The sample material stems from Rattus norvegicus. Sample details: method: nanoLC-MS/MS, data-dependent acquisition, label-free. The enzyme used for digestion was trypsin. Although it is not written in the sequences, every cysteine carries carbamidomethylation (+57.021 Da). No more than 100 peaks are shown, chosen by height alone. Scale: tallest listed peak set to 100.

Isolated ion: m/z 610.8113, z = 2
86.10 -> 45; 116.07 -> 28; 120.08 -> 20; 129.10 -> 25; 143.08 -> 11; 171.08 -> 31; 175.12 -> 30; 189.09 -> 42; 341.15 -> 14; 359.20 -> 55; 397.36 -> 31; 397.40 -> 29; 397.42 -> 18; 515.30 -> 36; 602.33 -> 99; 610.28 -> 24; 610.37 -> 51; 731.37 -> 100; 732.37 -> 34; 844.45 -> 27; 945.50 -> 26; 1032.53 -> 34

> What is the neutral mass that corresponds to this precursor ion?
1219.608 Da, calculated as (m/z − 1.00728) × 2.

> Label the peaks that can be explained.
{"175.12": "y1 +R", "359.20": "y3 +PS", "515.30": "y5 +GV", "602.33": "y6 +S", "731.37": "y7 +E", "844.45": "y8 +L", "945.50": "y9 +T", "1032.53": "y10 +S", "189.09": "b2 +ST", "171.08": "b2-H2O", "86.10": "immonium L/I", "732.37": "y7 isotope"}

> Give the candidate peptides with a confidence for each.
STSTLESGVPSR 99%

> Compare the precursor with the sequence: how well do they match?
Expected m/z 610.8095; deviation +2.9 ppm.